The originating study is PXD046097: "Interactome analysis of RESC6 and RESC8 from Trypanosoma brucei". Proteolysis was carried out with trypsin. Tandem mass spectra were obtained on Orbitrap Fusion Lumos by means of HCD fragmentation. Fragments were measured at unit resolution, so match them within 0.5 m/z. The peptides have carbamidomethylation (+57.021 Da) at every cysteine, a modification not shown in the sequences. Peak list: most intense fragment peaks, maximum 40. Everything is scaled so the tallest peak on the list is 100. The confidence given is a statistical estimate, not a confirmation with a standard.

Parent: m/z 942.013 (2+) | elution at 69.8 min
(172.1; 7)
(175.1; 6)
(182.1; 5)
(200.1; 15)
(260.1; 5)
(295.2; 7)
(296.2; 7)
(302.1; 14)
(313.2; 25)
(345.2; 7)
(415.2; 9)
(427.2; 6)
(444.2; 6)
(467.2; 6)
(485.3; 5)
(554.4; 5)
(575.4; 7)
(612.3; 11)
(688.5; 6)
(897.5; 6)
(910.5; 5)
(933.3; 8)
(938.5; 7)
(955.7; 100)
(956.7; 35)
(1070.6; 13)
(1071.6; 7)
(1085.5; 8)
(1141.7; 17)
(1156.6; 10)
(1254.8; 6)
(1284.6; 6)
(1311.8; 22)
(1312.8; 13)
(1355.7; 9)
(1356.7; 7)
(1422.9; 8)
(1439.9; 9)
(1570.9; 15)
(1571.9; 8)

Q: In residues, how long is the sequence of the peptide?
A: A total of 18 residues.

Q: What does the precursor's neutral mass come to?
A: 1882.011 Da [(m/z − 1.00728) × 2].

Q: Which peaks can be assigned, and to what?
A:
955.7  y9
956.7  y9 M+1
313.2  b3
1311.8  y13
1141.7  y11
200.1  b2
1570.9  y15
1070.6  y10
1312.8  y13 M+1
612.3  b6-NH3
1439.9  y14
933.3  p-H2O++
1571.9  y15 M+1
1422.9  y14-NH3
172.1  a2
575.4  y5
345.2  y3
296.2  b3-NH3
1071.6  y10 M+1
295.2  b3-H2O
1254.8  y12
688.5  y6
175.1  y1
427.2  b4-NH3
444.2  b4
182.1  b2-H2O
554.4  b5-H2O
910.5  b9-H2O

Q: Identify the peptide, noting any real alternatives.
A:
* QAIMQGLADPGLLTELGR 0.99

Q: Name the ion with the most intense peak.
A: m/z 955.7, ion y9, the last 9 residues (PGLLTELGR), charge 1+.

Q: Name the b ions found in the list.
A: b2, b3 and b4.